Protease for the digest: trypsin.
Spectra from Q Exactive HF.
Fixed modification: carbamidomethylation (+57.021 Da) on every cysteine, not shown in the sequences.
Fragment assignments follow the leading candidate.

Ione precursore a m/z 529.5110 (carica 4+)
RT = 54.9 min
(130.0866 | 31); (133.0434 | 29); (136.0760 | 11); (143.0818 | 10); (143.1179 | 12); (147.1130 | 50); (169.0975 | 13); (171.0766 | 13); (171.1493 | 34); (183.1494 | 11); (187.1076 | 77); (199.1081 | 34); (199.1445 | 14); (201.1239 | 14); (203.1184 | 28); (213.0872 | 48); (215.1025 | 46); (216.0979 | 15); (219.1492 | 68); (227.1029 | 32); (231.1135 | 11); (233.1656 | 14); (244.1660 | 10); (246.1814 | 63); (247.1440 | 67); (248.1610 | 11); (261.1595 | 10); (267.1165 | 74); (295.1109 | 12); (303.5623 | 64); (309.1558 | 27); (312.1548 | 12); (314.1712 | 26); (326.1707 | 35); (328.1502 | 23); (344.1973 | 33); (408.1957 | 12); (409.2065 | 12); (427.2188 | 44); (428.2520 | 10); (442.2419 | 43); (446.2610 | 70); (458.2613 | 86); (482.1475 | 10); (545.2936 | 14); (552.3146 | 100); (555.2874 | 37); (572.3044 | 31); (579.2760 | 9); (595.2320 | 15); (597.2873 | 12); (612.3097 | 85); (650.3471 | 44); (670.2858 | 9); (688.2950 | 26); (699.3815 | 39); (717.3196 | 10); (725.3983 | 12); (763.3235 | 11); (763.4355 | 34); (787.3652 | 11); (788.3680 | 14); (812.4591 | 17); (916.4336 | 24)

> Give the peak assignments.
147.11 (y_1 +K), 246.18 (y_2 +V), 458.26 (y_4 +PD), 572.30 (y_5 +N), 916.43 (y_8 +SQE), 199.11 (b_2 +TP), 328.15 (b_3 +E), 427.22 (b_4 +V), 688.30 (b_6 +TC), 787.37 (b_7 +V), 130.09 (y_1-NH3), 409.21 (b_4-H2O), 670.29 (b_6-H2O), 312.15 (internal PDV), 314.17 (internal VVD), 326.17 (internal PEV), 133.04 (immonium C(cam))

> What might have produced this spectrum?
TPEVTCVVVDVSQENPDVK
Estimated confidence: strong, 90%
Another precursor seems to contribute: M[Oxidation]FLGFPTTK (2+, m/z 529.27): 248.16 (y_2), 295.11 (b_2), 408.20 (b_3), 446.26 (y_4), 650.35 (y_6), 763.44 (y_7)